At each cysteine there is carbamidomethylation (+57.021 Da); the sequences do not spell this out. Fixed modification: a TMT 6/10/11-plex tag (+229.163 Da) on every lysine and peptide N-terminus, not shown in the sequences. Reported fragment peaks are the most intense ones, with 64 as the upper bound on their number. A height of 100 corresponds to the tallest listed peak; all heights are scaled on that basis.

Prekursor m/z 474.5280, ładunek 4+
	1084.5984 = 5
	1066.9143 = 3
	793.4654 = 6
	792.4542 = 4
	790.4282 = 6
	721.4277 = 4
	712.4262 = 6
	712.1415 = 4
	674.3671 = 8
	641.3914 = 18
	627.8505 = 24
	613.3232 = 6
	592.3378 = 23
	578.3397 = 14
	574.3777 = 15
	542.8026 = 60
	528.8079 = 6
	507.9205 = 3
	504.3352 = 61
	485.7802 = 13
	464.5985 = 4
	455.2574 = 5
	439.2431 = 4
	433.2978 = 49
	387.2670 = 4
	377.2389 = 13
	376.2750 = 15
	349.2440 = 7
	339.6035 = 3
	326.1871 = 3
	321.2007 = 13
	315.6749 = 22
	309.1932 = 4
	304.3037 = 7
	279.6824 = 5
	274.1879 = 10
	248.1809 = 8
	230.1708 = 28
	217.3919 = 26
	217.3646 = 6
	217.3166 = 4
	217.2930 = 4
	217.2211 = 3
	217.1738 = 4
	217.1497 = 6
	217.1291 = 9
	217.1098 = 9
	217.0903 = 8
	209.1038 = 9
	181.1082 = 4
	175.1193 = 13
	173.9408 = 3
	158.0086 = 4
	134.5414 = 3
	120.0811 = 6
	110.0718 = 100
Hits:
1) REDLLNNVAHAGK: 99%
Modifications: only the fixed ones
Elemental formula: C76[13C]8H141N23[15N]2O24
Error: +2.0 ppm
From protein: 4-aminobutyrate aminotransferase, mitochondrial (Abat, P50554)
Position in protein: 401-413
Protein's organism: Rattus norvegicus
Observed mass: 1894.083 Da
Residues the ladder does not order: R1-D3, L4-N6
Annotated peaks:
immonium H	110.0718
y3	504.3352
b7²⁺	542.8026
y2	433.2978
cleaved tag	230.1708
b9²⁺	627.8505
b8²⁺	592.3378
b3²⁺	315.6749
y4	641.3914
y1	376.2750
b6²⁺	485.7802
y4²⁺	321.2007
int. AH	209.1038
b3-NH3	613.3232
y2²⁺	217.1497
y5	712.4262
b7	1084.5984
int. AH-CO	181.1082
b10³⁺	464.5985

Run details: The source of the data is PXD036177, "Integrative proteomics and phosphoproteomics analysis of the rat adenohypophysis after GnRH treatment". Sample species: Rattus norvegicus. Conditions of this sample: material: adenohypophysis; multiplexed conditions: negative control and GnRH (gonadorelin) treated. The protein sample was treated with trypsin for digestion. Instrument used: Q Exactive HF. Fragmentation used: HCD.